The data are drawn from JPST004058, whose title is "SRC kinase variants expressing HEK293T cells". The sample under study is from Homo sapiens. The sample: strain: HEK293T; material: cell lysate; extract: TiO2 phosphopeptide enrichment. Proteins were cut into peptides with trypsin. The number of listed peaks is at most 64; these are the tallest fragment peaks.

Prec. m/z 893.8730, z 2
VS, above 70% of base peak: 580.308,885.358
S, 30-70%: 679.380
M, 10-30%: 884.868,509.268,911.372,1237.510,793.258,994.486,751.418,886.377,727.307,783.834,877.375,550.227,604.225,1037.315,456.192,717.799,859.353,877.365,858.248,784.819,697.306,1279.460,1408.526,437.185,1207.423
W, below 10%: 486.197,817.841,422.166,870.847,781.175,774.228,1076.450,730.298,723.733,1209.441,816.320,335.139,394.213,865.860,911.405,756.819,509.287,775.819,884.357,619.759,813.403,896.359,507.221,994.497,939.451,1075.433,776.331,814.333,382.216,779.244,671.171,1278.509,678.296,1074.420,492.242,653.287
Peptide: GYNSQY[Phospho]DEAVAQFSK (confident, 99%)
Modifications: phosphorylation on Y6; Elemental formula: C75H108N19O30P; Calculated mass: 1785.7247 Da; Error: +3.8 ppm; Source protein: Nuclear autoantigenic sperm protein (NASP, P49321); Position in protein: 595-609; Neutral mass: 1785.731 Da; Peptide ends: one end was not made by the enzyme; Stretches of unproven order: G1-Y2, D7-E8, Q12-K15
Ion assignments: 509.268 y4; 580.308 y5; 679.380 y6; 994.486 y9; 1237.510 y10; 783.834 y13++; 335.139 b3; 422.166 b4; 550.227 b5; 793.258 b6; 1037.315 b8; 1207.423 b10; 492.242 y4-NH3; 717.799 y12-H2O++; 884.868 parent-H2O++; 885.358 parent-NH3++